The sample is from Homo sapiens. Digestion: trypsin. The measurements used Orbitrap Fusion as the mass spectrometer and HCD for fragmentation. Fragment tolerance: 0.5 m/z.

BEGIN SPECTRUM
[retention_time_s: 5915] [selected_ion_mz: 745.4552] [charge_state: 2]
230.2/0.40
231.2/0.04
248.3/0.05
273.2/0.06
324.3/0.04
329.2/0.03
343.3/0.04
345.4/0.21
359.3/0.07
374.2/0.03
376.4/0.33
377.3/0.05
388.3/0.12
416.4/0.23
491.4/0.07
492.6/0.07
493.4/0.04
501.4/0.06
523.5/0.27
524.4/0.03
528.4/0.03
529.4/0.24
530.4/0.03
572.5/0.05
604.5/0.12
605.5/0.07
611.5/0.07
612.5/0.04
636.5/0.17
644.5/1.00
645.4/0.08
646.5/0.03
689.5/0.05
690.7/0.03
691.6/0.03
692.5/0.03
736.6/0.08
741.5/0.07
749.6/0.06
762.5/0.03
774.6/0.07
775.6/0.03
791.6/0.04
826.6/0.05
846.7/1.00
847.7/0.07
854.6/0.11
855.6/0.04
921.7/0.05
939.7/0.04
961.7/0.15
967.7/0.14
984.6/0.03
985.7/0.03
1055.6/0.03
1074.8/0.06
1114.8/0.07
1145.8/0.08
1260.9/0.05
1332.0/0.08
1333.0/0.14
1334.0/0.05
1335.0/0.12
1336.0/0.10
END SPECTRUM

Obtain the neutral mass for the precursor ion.
Mass (neutral) 1488.896 Da, computed as (m/z − 1.00728) × 2.

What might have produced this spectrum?
- (tmt)-DAIDPLLFK(tmt) 99%

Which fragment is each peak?
y1 376.4, y2 523.5, y3 636.5, y4 749.6, y5 846.7, y6 961.7, y7 1074.8, y8 1145.8, b1 345.4, b2 416.4, b3 529.4, b4 644.5, b5 741.5, b6 854.6, b7 967.7, b8 1114.8, a2 388.3, a3 501.4, a6 826.6, a7 939.7, parent-H2O^2 736.6, y1 13C 377.3, y2 13C 524.4, b3 13C 530.4, b4 13C 645.4, y5 13C 847.7, b6 13C 855.6

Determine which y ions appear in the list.
y1, y2, y3, y4, y5, y6, y7 and y8.

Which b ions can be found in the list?
b1, b2, b3, b4, b5, b6, b7 and b8.

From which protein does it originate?
Bromodomain adjacent to zinc finger domain protein 1A (BAZ1A, Q9NRL2), residues 183 to 191.